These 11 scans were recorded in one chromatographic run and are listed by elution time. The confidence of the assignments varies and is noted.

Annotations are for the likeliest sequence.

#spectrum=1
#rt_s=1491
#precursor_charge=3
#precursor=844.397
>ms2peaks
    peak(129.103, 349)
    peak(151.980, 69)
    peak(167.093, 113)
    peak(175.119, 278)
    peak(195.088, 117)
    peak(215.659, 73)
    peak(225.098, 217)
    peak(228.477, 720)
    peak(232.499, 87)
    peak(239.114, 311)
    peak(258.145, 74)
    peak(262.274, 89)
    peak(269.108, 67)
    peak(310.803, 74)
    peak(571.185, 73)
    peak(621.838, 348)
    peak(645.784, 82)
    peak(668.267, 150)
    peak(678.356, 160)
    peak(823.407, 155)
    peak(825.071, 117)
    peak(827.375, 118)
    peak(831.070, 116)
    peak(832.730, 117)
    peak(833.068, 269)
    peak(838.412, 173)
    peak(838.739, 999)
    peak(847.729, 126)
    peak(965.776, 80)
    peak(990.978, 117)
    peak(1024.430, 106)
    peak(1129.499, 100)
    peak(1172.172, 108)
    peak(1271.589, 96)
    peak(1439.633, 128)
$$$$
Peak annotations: nothing assigned
Interpretation: unidentified

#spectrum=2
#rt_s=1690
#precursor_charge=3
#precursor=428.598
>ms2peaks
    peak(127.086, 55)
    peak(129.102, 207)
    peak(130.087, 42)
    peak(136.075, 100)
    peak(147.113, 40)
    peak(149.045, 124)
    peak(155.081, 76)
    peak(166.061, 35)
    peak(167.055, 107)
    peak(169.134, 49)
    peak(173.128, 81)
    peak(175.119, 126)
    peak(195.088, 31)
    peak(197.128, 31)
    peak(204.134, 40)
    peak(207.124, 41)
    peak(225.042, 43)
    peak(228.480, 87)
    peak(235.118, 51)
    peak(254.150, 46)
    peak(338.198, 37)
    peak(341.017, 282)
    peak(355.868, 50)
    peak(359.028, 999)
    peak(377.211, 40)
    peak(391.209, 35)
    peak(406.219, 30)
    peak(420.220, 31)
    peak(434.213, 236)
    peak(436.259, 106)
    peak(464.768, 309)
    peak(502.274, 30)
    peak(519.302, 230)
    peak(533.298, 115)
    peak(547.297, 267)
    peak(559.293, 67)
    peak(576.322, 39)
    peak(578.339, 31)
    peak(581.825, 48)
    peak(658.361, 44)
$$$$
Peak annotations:
* 129.102 = y1-H2O
* 130.087 = y1-NH3
* 147.113 = y1
* 204.134 = y2
* 464.768 = y9 2+
* 578.339 = y11 2+
Interpretation: KARVVITQSPGK
Confidence in the match: toss-up, 45%
Runners-up: KLLNRDIQVGK [long shot, 20%]; anything else [long shot, 35%]

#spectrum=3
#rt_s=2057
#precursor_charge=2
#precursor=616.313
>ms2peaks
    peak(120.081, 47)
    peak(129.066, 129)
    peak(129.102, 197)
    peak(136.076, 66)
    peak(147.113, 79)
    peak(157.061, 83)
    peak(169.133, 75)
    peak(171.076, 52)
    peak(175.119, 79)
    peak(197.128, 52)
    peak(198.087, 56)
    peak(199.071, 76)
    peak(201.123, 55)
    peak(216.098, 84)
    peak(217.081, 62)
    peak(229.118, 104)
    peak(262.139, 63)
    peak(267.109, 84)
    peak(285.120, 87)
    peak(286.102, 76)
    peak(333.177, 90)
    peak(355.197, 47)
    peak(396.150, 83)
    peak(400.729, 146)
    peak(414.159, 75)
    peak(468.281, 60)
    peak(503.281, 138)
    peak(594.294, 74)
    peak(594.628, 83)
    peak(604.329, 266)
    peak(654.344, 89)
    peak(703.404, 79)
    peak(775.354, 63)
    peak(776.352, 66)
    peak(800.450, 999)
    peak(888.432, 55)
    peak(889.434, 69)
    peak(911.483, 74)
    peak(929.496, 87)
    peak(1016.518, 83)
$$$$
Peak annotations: nothing assigned
Interpretation: no confident match

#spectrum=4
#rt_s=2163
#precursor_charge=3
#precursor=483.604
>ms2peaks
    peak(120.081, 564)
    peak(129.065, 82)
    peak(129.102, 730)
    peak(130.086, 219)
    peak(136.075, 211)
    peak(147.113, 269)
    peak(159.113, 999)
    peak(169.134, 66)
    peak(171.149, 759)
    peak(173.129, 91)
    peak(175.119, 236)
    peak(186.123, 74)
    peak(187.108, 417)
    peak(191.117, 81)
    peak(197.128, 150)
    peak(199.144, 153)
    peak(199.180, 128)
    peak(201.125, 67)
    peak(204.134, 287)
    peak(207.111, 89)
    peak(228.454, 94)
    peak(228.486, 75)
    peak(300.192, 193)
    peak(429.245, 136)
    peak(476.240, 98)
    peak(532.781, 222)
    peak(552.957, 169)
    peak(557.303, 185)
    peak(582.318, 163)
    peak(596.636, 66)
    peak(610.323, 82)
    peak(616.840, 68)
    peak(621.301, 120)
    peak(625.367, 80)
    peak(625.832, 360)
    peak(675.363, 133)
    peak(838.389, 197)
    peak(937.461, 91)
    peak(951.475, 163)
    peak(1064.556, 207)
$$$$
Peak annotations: nothing assigned
Interpretation: unknown

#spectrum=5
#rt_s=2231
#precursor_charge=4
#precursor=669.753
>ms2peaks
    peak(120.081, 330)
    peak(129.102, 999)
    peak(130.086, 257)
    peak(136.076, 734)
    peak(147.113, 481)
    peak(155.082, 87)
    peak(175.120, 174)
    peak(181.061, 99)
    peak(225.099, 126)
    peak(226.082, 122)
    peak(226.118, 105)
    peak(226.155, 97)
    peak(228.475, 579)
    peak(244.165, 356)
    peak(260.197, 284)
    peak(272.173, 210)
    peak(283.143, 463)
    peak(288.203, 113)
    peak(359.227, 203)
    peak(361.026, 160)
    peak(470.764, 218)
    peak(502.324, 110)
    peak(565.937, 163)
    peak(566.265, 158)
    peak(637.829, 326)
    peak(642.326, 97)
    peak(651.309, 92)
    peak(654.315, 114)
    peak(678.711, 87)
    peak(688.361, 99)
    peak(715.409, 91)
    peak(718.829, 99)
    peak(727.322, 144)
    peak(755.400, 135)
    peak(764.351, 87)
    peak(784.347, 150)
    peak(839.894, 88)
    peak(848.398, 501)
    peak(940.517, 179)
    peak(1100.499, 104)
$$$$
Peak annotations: nothing assigned
Interpretation: unknown

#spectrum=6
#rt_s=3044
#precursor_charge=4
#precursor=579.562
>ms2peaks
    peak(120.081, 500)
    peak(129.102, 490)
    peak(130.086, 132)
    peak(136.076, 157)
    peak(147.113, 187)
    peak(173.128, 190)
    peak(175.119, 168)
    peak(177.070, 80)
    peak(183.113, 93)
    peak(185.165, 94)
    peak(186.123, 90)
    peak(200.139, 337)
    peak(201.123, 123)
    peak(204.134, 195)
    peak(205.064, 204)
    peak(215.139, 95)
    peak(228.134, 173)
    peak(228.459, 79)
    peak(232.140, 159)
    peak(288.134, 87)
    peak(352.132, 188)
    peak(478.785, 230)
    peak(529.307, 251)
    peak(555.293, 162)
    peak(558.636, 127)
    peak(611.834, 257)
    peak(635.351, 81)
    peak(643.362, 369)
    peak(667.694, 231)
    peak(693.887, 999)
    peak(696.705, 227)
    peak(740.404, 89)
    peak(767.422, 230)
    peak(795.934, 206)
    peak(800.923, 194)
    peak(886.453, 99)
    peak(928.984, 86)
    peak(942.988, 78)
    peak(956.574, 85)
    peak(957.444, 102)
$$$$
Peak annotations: nothing assigned
Interpretation: unidentified

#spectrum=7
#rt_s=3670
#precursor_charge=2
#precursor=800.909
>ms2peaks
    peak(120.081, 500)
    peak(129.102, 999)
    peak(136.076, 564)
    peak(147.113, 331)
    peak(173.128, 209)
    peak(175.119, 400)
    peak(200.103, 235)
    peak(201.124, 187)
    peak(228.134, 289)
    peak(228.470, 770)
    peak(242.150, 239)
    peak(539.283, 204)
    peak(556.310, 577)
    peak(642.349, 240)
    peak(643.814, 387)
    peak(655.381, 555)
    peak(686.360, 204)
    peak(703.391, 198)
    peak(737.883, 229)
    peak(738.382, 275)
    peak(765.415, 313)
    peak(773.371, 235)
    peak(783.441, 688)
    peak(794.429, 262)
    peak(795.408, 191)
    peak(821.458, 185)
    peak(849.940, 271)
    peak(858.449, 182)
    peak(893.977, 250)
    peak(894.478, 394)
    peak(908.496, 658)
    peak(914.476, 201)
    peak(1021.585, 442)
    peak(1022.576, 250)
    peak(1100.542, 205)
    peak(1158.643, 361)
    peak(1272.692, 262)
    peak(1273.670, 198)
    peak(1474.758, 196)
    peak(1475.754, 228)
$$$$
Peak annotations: nothing assigned
Interpretation: unassigned

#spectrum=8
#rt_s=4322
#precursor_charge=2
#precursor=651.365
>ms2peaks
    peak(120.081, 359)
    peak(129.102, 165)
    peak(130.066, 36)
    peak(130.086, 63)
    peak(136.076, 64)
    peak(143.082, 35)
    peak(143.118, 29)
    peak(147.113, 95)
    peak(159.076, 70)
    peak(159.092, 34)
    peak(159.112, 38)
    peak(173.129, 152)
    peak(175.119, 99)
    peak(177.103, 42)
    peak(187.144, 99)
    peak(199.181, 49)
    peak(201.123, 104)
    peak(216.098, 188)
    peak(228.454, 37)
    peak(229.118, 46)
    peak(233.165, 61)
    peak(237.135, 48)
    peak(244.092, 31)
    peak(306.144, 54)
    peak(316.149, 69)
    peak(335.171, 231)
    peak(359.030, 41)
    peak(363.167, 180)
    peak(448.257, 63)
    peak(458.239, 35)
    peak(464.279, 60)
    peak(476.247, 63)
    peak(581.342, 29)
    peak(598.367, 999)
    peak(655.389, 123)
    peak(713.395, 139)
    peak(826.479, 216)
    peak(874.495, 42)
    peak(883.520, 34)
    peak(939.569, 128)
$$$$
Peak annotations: nothing assigned
Interpretation: unassigned

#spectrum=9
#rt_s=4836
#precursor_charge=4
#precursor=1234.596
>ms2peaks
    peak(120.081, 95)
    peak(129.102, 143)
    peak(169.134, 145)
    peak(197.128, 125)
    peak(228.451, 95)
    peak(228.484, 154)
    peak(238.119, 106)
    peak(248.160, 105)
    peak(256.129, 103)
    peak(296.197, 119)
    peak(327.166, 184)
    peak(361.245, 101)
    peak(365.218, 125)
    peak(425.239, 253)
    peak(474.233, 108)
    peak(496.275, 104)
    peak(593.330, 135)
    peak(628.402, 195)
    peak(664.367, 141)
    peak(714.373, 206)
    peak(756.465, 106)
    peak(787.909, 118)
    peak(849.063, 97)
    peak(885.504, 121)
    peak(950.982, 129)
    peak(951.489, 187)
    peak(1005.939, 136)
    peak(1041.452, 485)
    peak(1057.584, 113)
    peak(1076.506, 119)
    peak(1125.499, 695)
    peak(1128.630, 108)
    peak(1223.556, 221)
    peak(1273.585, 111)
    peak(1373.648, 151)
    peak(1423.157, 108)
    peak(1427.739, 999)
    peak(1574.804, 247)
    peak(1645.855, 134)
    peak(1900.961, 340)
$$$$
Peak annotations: nothing assigned
Interpretation: none found

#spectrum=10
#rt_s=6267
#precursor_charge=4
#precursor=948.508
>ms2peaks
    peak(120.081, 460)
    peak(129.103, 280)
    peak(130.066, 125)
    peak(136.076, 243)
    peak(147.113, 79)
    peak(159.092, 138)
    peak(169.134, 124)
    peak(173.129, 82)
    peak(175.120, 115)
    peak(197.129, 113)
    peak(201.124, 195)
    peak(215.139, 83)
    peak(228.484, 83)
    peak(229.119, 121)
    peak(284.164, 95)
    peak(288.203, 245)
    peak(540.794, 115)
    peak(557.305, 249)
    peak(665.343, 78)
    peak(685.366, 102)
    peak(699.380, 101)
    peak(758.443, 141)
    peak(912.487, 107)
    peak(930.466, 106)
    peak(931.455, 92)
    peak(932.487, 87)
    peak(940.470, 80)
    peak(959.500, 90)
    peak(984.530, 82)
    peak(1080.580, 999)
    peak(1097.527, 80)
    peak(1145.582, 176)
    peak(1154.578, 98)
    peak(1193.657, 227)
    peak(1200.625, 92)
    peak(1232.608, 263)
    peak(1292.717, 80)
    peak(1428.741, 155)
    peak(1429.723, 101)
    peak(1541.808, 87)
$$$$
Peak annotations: nothing assigned
Interpretation: no peptide assigned

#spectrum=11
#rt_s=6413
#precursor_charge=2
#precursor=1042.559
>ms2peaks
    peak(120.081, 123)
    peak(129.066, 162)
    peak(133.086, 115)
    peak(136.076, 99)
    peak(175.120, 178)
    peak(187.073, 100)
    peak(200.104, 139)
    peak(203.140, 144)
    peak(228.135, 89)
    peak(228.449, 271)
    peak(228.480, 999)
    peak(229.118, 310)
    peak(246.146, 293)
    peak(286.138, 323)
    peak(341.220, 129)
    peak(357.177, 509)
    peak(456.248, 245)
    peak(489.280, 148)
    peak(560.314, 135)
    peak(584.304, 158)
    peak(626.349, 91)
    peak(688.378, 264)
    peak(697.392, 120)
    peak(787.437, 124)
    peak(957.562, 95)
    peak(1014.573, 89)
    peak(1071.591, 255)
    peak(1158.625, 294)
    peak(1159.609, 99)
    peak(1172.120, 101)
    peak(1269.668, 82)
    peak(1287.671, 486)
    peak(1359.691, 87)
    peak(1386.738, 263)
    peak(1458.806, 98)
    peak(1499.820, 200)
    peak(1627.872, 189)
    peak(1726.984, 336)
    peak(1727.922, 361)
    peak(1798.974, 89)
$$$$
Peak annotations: nothing assigned
Interpretation: none found

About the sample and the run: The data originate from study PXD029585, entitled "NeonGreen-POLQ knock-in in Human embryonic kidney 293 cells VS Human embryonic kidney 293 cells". The specimen is from Homo sapiens. Sample details: strain: HEK-293T; material: nuclear extract; extract: mNeonGreen-Trap immunoprecipitation. Digestion of the proteins employed trypsin. Peptides were fragmented with HCD and the spectra were recorded on Orbitrap Exploris 480.